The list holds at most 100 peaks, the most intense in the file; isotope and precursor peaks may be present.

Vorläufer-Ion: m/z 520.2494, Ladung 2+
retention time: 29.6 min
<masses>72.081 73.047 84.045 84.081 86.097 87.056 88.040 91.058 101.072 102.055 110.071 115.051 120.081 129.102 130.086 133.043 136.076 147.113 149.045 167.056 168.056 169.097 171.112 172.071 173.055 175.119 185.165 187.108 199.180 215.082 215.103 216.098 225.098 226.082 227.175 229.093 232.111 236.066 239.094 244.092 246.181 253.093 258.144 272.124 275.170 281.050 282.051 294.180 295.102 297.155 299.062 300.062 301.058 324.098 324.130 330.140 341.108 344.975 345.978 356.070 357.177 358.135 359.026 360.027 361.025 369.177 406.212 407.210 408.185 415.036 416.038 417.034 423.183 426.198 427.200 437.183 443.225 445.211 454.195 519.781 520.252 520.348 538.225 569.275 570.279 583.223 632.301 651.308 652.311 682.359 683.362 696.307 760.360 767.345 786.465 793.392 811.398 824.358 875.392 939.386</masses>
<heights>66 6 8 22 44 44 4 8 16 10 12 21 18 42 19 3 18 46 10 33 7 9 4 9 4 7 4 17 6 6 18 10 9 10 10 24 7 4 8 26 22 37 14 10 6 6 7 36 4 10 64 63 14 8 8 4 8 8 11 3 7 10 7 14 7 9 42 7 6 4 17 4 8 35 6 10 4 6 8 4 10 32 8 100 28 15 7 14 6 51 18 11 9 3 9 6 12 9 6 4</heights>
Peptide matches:
1. GGNQ[+0.9840]LYC[+57.0215]VK (very high, 99%)
Modifications: deamidation on Q4 and carbamidomethylation on C7; Calculated mass: 1038.4804 Da; Mass error: +3.7 ppm; Share of listed intensity explained: 43%; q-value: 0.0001; Protein match: Complement component C6 (C6, P13671)
Peak labels:
imm(V): 72.08
imm(K-NH3): 84.08
imm(L/I): 86.10
a2+: 87.06
b2+: 115.05
y1-H2O+: 129.10
y1-NH3+: 130.09
imm(C(cam)): 133.04
imm(Y): 136.08
y1+: 147.11
b3+: 229.09
y2+: 246.18
a4+: 330.14
b4-NH3+: 341.11
internal-NQ[+0.9840]L: 357.18
b4+: 358.14
y3+: 406.21
internal-LYC[+57.0215]: 437.18
b5-NH3+: 454.20
p++: 520.25
y4+: 569.28
y4+ 13C: 570.28
y5+: 682.36
y5+ 13C: 683.36
y6+: 811.40

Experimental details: Sample: Homo sapiens. Sample conditions: material: depleted plasma; treatment: adalimumab; clinical group: axial spondyloarthritis, non-responder. Cleavage enzyme: trypsin. The experiment used Q Exactive HF as its mass spectrometer.